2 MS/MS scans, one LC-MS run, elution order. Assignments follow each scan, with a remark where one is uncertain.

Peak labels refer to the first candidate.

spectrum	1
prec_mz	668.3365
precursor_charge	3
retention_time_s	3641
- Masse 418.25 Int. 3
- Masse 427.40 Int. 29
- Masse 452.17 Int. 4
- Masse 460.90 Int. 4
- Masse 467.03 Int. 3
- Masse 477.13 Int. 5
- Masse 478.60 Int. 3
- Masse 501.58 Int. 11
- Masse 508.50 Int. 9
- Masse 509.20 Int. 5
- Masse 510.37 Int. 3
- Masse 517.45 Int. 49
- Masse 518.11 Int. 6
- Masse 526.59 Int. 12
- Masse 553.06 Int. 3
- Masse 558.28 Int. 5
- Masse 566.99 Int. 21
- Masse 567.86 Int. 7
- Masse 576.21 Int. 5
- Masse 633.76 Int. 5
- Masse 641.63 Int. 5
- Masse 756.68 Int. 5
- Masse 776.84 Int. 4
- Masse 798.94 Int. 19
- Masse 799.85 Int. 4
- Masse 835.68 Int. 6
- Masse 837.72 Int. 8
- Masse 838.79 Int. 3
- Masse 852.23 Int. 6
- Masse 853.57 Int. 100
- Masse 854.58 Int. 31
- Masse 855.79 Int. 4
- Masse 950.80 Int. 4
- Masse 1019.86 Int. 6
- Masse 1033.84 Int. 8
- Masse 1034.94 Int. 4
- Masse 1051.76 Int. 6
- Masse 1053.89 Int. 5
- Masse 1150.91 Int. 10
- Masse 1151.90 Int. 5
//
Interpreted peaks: y6 = 641.63, y7 +N[Deamidated] = 756.68, y8 +P = 853.57, y8²⁺ = 427.40, y9²⁺ +V = 477.13, y10 +T = 1053.89, y12²⁺ +VI = 633.76, b7 = 837.72, b8 +I = 950.80, b9 +T = 1051.76, b9²⁺ = 526.59, b10 +V = 1150.91, b10²⁺ = 576.21, y8-H2O = 835.68, b9-H2O = 1033.84, b9-H2O²⁺ = 517.45, b10-H2O²⁺ = 566.99, b7 M+1 = 838.79, y8 M+1 = 854.58, b9-H2O M+1 = 1034.94, b10 M+1 = 1151.90
Match: TREYTSVITVPN[Deamidated]GGHWGK
Conf.: favoured
Observed mass: 2001.988 Da

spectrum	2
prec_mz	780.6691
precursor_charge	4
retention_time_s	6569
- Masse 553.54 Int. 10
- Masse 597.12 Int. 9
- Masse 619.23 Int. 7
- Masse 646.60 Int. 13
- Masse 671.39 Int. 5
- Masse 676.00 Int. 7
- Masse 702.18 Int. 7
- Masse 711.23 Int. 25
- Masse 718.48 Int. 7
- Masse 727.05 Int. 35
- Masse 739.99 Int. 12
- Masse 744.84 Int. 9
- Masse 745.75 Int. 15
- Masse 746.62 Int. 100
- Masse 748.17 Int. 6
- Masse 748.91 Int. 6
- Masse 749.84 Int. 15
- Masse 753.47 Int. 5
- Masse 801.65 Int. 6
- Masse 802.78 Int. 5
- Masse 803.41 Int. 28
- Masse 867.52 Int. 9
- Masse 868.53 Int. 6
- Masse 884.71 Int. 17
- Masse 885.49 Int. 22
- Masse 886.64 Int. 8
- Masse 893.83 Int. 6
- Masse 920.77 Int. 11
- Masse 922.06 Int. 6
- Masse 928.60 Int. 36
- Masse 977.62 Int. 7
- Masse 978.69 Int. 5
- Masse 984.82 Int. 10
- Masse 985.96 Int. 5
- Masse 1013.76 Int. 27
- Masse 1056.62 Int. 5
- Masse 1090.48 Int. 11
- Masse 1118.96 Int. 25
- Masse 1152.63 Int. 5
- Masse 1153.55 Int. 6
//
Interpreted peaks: y8 = 977.62, y9²⁺ +K = 553.54, y10²⁺ +S = 597.12, y11²⁺ +V = 646.60, y12²⁺ +E = 711.23, y13²⁺ +A = 746.62, y14²⁺ +L = 803.41, y15²⁺ +Y = 884.71, b7 = 671.39, b9 +LT = 885.49, b12 +PLG = 1152.63, b9-H2O = 867.52, y17²⁺ or y27³⁺ = 984.82, b9-H2O M+1 = 868.53, b9 M+1 = 886.64, y8 M+1 = 978.69
Match: APDC[Carbamidomethyl]GGILTPLGLSYLAEVSKPH[Carbamidomethyl]AEVVLR
Conf.: outside chance
Close rivals: APDC[Carbamidomethyl]GGILTPLGLSYLAEVSKPHAE[Carbamidomethyl]VVLR [outside chance]; APDC[Carbamidomethyl]GGILTPLGLSYLAEVSK[Carbamidomethyl]PHAEVVLR [outside chance]
The site of the modification is ambiguous.
Observed mass: 3118.647 Da

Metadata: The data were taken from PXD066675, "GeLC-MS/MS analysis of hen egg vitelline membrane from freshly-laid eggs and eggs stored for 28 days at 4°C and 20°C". The sample was taken from Gallus gallus. The study asks how the proteome of the hen egg vitelline membrane changes during 28 days of egg storage at 4 °C and at 20 °C. Membranes from freshly laid eggs and from stored eggs were pooled (six pools of four eggs per condition) and analysed by label-free GeLC-MS/MS in technical triplicate. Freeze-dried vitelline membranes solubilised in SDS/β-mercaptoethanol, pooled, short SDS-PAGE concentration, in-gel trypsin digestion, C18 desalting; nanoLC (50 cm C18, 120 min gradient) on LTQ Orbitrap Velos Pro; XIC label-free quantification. Recorded for this sample: strain: Lohmann Tradition laying hens; material: egg vitelline membrane; time: 28 days storage; treatment: storage at 4 °C. Protease: trypsin. MS instrument: LTQ Orbitrap Velos. Fragment masses are of low resolution, good to about 0.5 m/z.